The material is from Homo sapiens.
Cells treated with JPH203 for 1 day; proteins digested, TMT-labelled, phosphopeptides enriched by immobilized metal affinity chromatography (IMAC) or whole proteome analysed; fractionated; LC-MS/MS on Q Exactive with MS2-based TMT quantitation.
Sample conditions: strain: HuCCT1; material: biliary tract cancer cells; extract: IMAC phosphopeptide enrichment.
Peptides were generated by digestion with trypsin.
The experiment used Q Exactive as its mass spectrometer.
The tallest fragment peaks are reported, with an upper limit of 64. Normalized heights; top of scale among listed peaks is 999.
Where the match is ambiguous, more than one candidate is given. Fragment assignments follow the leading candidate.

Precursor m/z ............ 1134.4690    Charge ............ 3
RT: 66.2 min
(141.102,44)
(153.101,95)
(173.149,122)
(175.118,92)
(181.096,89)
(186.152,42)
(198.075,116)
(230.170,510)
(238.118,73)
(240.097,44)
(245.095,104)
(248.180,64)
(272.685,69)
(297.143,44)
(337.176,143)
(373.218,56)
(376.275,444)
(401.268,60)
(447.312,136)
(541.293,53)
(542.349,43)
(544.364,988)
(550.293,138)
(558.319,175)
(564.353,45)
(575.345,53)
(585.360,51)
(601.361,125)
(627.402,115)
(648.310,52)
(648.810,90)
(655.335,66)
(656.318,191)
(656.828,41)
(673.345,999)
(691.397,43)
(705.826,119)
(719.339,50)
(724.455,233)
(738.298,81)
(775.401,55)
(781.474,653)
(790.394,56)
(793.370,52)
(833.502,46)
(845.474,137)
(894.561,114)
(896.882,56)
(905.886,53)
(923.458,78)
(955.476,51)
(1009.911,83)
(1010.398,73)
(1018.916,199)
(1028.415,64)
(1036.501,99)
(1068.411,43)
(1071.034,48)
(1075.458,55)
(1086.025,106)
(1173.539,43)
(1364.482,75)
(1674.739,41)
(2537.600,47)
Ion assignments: 376.275 (y1), 447.312 (y2), 544.364 (y3), 272.685 (y3²⁺), 691.397 (y4), 845.474 (y6), 558.319 (b3), 673.345 (b4), 337.176 (b4²⁺), 955.476 (b7), 627.402 (y4-CH4SO), 724.455 (y5-CH4SO), 781.474 (y6-CH4SO), 894.561 (y7-CH4SO), 541.293 (b3-NH3), 655.335 (b4-H2O), 656.318 (b4-NH3), 648.310 (b10-H3PO4²⁺), 705.826 (b11-H3PO4²⁺), 245.095 (int. PM(+15.99)), 230.170 (cleaved tag)
Putative peptide: (+229.16)-GRDDPGQQET(+79.97)DS(+79.97)S(+79.97)EDEDIIGPM(+15.99)PAK(+229.16) (probable, 85%)
Mods: a TMT 6/10/11-plex tag on the N-terminus, phosphorylation on T10, phosphorylation on S12, phosphorylation on S13, oxidation on M22 and a TMT 6/10/11-plex tag on K25
Chemical formula: C124[13C]8H214N33[15N]2O61P3S
Monoisotopic mass: 3400.3862 Da
Bond coverage: 8 of 24
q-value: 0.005
From protein: GPALPP motifs-containing protein 1 (GPALPP1, Q8IXQ4)
Location: 129-153
Precursor neutral mass: 3400.385 Da